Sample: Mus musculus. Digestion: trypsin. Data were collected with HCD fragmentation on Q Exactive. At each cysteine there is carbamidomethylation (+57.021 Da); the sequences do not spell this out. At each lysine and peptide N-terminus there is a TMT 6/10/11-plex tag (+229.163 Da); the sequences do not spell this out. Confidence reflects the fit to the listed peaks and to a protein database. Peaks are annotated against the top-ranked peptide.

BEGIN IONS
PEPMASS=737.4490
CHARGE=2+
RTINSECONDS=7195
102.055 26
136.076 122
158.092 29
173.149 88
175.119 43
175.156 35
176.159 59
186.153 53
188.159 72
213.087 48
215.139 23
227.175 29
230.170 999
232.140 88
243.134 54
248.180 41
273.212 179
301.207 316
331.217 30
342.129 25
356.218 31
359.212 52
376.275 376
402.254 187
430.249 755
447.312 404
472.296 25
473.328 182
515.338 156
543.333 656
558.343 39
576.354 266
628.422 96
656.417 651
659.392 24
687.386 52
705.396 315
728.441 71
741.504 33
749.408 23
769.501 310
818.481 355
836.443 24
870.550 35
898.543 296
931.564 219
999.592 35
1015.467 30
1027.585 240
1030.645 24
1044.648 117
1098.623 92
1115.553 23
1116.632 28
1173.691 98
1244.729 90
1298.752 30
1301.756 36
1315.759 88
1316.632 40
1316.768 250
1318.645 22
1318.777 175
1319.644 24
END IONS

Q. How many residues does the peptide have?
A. 9 residues in total.

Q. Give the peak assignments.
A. 230.170 is tag ion, 430.249 is b2, 543.333 is b3, 656.417 is b4, 447.312 is y2, 376.275 is y1, 818.481 is y5, 301.207 is b1, 705.396 is y4, 769.501 is b5, 898.543 is b6, 576.354 is y3, 1027.585 is b7, 931.564 is y6, 402.254 is a2, 273.212 is a1, 515.338 is a3, 1044.648 is y7, 1173.691 is y8, 628.422 is a4, 1098.623 is b8, 728.441 is parent-H2O^2, 243.134 is EL internal, 687.386 is y4-H2O, 558.343 is y3-H2O, 870.550 is a6, 999.592 is a7, 741.504 is a5, 356.218 is ELL internal, 227.175 is LL internal, 102.055 is E immonium, 215.139 is EL-CO internal

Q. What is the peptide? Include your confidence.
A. AELLLEEAK
How sure: very strong

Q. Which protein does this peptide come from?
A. Laminin subunit beta-1 (Lamb1, P02469), residues 1571 to 1579.

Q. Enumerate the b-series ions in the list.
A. b1, b2, b3, b4, b5, b6, b7 and b8.

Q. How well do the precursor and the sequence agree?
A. With a calculated m/z of 737.4501, the error comes to -1.5 ppm.